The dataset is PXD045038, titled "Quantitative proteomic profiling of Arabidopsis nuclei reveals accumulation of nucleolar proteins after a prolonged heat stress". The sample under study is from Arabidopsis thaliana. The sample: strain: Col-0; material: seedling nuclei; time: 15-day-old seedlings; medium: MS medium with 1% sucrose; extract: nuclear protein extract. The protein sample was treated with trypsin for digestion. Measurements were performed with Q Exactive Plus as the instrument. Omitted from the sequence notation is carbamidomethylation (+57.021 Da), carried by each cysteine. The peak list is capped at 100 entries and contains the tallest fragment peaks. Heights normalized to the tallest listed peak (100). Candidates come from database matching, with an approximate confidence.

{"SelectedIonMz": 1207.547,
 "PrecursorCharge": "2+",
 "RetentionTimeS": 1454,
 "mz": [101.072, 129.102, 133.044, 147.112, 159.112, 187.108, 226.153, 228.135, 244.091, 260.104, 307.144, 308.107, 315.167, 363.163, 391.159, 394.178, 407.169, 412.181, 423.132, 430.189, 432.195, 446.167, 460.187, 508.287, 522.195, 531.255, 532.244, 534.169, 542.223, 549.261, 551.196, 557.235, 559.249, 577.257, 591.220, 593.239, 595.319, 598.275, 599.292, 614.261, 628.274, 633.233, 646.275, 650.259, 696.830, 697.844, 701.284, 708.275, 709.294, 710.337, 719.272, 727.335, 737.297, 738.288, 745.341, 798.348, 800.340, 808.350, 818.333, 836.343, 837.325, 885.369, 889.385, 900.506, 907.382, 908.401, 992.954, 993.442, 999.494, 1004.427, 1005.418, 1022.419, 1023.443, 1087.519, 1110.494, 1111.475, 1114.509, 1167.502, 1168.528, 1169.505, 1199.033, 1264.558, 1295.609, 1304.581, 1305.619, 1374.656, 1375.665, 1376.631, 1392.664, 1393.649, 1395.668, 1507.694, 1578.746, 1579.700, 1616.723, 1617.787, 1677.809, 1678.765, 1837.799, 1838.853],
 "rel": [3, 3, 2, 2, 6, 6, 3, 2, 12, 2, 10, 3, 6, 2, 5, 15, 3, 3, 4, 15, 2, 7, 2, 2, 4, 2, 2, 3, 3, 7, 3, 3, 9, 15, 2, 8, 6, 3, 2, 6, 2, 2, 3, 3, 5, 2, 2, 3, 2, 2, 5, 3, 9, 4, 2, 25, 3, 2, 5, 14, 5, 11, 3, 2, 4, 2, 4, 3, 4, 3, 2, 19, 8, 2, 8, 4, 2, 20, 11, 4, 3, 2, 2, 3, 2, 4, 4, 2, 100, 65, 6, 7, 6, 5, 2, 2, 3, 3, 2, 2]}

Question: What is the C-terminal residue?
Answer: Residue: lysine (K).

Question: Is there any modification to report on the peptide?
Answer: None to report.

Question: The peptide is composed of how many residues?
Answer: Peptide length = 22 residues.

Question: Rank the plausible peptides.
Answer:
1) SVQDFCVADPKGPQSPSGYSCK [99%]

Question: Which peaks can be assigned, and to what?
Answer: y13 = 1392.664; y7 = 798.348; y11 = 1167.502; b9 = 1022.419; b4 = 430.189; y3 = 394.178; b5 = 577.257; int. QD = 244.091; y8 = 885.369; y2 = 307.144; b5-18 = 559.249; b6 = 737.297; y10 = 1110.494; y14 = 1507.694; int. PKGPQS = 595.319; a2 = 159.112; y5 = 614.261; b2 = 187.108; b3 = 315.167; y15 = 1578.746; int. QDF = 391.159; y13^2 = 696.830; b6-18 = 719.272; int. DFC = 423.132; y13-18 13C = 1375.665; y13-18 = 1374.656; y18^2 = 992.954; b8 = 907.382; imm(Q) = 101.072; b4-18 = 412.181; y1-18 = 129.102; precursor-17^2 = 1199.033; b12 = 1304.581; y4 = 557.235; b9-18 = 1004.427; y16 = 1677.809; int. QDFC = 551.196; int. FC = 308.107; b8-18 = 889.385; a6 = 709.294; y20^2 = 1114.509; b9-17 = 1005.418; y6 = 701.284; y14-18^2 = 745.341; b15 = 1616.723; y1 = 147.112; int. PKGPQ = 508.287; int. VQ = 228.135; y12 = 1295.609; y17 = 1837.799; imm(C(cam)) = 133.044

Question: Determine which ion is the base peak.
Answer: That peak, m/z 1392.664, is y13: the last 13 residues (PKGPQSPSGYSCK), charge 1+.

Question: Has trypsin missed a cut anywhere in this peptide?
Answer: 1, namely after K11.

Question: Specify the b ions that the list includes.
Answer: b2, b3, b4, b5, b6, b8, b9, b12 and b15.

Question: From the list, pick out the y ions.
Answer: y1, y2, y3, y4, y5, y6, y7, y8, y10, y11, y12, y13, y14, y15, y16, y17, y18 and y20.